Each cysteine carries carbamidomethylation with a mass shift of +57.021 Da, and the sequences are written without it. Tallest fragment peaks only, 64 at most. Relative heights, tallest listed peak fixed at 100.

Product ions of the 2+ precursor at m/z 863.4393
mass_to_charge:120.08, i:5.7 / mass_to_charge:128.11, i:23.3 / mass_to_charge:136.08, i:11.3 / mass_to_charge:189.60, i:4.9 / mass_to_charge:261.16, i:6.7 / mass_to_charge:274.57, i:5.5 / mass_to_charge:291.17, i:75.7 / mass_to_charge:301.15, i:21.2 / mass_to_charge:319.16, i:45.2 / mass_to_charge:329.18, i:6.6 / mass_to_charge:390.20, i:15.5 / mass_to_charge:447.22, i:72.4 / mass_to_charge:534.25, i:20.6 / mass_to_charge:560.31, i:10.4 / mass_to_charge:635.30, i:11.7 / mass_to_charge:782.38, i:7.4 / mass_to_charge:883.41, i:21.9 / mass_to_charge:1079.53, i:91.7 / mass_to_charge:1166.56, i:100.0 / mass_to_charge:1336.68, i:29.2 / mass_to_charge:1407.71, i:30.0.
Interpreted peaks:
| m/z | ion |
|---|---|
| 261.16 | y2 +NK |
| 534.25 | y5 +SAD |
| 635.30 | y6 +T |
| 782.38 | y7 +F |
| 883.41 | y8 +T |
| 1079.53 | y10 +PV |
| 1166.56 | y11 +S |
| 1336.68 | y13 +GL |
| 1407.71 | y14 +A |
| 319.16 | b2 +[Acetyl]-LY |
| 390.20 | b3 +A |
| 447.22 | b4 +G |
| 560.31 | b5 +L |
| 301.15 | b2-H2O |
| 128.11 | a1 |
| 291.17 | a2 |
| 329.18 | int. AGLS |
| 120.08 | Imm-F |
| 136.08 | Imm-Y |
Rank 1: [Acetyl]-LYAGLSPVTFTSADNK (prob. 70%) / something unlisted (prob. 30%)

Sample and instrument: Organism(s): Flavobacterium johnsoniae. Sample conditions: strain: CJ1827 (streptomycin-resistant derivative of ATCC 17061); material: cell lysate; medium: Casitone Yeast Extract (CYE); extract: anti-GFP co-immunoprecipitation after DSSO cross-linking. Protein cleavage by trypsin. What were the spectra measured on? Q Exactive Plus. Processing: isotope clusters collapsed and converted to charge 1; other peaks left as measured.